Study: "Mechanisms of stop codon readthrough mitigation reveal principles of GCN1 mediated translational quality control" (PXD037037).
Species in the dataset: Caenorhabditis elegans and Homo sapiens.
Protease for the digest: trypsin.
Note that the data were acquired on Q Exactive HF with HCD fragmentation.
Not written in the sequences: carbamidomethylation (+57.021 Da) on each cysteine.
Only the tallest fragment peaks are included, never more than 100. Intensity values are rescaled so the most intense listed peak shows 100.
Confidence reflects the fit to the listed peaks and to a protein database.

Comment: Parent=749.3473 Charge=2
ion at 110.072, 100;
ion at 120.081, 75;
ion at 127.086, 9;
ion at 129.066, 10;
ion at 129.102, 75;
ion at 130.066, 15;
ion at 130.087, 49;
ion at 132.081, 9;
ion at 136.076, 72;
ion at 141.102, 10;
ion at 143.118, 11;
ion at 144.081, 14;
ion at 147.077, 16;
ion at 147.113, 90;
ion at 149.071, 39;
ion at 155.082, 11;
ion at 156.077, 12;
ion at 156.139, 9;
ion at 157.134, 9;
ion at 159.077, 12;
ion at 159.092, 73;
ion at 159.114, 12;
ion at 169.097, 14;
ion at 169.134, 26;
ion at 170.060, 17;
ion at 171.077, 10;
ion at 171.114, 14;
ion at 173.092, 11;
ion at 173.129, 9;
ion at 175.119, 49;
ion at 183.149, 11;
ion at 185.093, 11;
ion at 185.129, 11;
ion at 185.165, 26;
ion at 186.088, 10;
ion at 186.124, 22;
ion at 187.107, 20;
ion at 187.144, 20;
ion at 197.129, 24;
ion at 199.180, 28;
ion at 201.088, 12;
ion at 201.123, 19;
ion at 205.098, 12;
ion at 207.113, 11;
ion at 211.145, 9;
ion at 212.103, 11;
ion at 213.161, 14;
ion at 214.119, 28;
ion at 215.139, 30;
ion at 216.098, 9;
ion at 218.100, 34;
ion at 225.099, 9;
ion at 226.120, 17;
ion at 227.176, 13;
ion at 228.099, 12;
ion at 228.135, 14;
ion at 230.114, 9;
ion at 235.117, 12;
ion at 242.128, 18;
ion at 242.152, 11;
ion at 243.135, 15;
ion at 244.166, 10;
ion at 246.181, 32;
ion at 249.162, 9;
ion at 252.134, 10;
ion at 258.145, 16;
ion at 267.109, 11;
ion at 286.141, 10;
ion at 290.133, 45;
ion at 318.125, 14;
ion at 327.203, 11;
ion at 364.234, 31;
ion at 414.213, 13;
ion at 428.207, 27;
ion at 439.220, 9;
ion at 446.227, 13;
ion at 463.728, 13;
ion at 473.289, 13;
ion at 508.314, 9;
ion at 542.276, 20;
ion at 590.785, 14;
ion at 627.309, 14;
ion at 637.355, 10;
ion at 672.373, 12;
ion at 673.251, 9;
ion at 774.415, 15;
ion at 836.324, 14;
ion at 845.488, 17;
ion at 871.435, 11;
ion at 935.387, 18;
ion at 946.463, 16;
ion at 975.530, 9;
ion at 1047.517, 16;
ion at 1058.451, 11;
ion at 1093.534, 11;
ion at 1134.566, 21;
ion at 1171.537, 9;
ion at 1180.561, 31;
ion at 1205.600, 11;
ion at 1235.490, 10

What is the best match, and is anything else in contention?
WMSFGDHEYVVK
Confidence: high
Next best: none close

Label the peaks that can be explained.
110.07: imm(H)
147.11: y1
129.10: y1-H2O
120.08: imm(F)
159.09: imm(W)
136.08: imm(Y)
130.09: y1-NH3
290.13: a2
246.18: y2
1180.56: y10
946.46: y8
774.42: y6
590.79: y10 2+
318.13: b2
1093.53: y9
871.44: y7-H2O
637.36: y5
508.31: y4

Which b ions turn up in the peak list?
b2.

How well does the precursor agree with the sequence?
Since the calculated m/z is 749.3452, the error works out to +2.8 ppm.

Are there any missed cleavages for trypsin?
Count: 0.